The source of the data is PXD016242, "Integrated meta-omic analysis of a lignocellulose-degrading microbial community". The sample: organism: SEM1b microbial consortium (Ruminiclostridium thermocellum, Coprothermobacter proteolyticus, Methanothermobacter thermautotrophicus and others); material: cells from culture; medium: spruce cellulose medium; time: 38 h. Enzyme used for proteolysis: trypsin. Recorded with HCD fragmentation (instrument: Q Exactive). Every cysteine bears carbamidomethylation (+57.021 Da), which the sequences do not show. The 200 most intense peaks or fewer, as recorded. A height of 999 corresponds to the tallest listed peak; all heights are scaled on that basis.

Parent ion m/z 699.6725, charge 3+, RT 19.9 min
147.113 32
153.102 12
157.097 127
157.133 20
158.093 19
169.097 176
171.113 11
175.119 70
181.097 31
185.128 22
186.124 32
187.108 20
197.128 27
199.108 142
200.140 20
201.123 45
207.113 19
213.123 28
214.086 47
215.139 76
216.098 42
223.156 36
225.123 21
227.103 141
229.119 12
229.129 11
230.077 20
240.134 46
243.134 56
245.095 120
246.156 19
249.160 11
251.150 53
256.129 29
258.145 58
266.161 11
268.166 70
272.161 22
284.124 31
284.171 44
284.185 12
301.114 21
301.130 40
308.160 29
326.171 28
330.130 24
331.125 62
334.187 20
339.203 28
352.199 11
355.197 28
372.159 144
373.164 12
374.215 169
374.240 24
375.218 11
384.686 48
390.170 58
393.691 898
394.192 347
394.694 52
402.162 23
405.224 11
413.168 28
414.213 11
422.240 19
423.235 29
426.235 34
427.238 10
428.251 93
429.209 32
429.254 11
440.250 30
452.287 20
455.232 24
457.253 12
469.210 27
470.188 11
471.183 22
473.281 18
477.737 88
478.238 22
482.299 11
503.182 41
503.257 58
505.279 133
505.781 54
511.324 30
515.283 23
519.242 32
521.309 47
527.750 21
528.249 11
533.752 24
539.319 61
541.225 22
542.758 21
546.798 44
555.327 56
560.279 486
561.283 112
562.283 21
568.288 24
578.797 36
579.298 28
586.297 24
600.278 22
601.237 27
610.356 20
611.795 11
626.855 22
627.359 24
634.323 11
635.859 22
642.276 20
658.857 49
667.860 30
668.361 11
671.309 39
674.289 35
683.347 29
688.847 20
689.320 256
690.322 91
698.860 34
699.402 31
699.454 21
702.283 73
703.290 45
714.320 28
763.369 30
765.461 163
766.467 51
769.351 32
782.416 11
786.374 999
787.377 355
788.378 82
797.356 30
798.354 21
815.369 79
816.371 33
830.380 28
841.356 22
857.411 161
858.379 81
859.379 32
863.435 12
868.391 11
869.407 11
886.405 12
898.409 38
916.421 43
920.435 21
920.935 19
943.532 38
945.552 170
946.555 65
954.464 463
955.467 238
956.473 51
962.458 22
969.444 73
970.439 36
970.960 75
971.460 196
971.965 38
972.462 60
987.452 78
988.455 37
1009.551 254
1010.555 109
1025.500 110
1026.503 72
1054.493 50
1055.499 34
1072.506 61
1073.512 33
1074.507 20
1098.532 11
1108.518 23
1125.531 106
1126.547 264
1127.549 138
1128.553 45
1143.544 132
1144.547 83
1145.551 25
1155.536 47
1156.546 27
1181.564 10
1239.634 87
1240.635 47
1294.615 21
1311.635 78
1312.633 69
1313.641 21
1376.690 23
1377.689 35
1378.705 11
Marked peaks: y1 = 175.12 | y2 = 246.16 | y4 = 374.22 | y5 = 503.26 | y6 = 560.28 | y7 = 689.32 | y8 = 786.37 | y8++ = 393.69 | y9 = 857.41 | y9++ = 429.21 | y10 = 954.46 | y10++ = 477.74 | y11 = 1025.50 | y12 = 1126.55 | y13 = 1239.63 | y14 = 1376.69 | y14++ = 688.85 | y18++ = 920.44 | y19++ = 970.96 | b2 = 157.10 | b3 = 258.15 | b8 = 858.38 | b9 = 971.46 | b10 = 1072.51 | b11 = 1143.54 | b13 = 1311.64 | y1-NH3 = 158.09 | y2-NH3 = 229.13 | y7-H2O = 671.31 | y8-NH3 = 769.35 | y8-H2O++ = 384.69 | b3-H2O = 240.13 | b5-NH3 = 470.19 | b6-NH3 = 541.23 | b8-NH3 = 841.36 | b10-H2O = 1054.49 | b10-H2O++ = 527.75 | b11-H2O = 1125.53 | b12-H2O++ = 611.80 | b13-NH3 = 1294.62 | a8 = 830.38 | internal-AP = 169.10 | internal-IT-H2O = 197.13 | internal-PE-CO = 199.11 | internal-VT = 201.12 | internal-IT = 215.14 | internal-TN = 216.10 | internal-HI-CO = 223.16 | internal-PE = 227.10 | internal-ND = 230.08 | internal-HI = 251.15 | internal-PEG = 284.12 | internal-NDA = 301.11 | internal-YH = 301.13 | internal-TND = 331.13 | internal-HIT-H2O = 334.19 | internal-HIT = 352.20 | internal-TNDA = 402.16 | internal-PEGE = 413.17 | internal-YHI = 414.21 | internal-HITA = 423.24 | y4 isotope = 375.22 | y8++ isotope = 394.19 | y8++ 2nd isotope = 394.69 | y10++ isotope = 478.24 | b10-H2O++ isotope = 528.25 | y6 isotope = 561.28 | y6 2nd isotope = 562.28 | y7 isotope = 690.32 | y8 isotope = 787.38 | y8 2nd isotope = 788.38 | b8 isotope = 859.38 | y18++ isotope = 920.94 | y10 isotope = 955.47 | y10 2nd isotope = 956.47 | b9 isotope = 972.46 | y11 isotope = 1026.50 | b10-H2O isotope = 1055.50 | b10 isotope = 1073.51 | b10 2nd isotope = 1074.51 | y12 isotope = 1127.55 | y12 2nd isotope = 1128.55 | b11 isotope = 1144.55 | b11 2nd isotope = 1145.55 | y13 isotope = 1240.64 | b13 isotope = 1312.63 | b13 2nd isotope = 1313.64 | y14 isotope = 1377.69
Peptide: GVTNDAYHITAPAPEGEGAAR [high, 99%]
PTMs: none
Chemical formula: C89H137N27O32
Calculated mass: 2095.9923 Da
Precursor mass error: +1.6 ppm
Matched intensity: 67%
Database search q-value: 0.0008
Protein: 3-oxoacyl-[acyl-carrier-protein] synthase 2 (Cthe_0932, A3DDY7)
Organism: Acetivibrio thermocellus
Measured neutral mass: 2095.996 Da
Stretches of unproven order: G1-V2, N4-Y7, G18-A19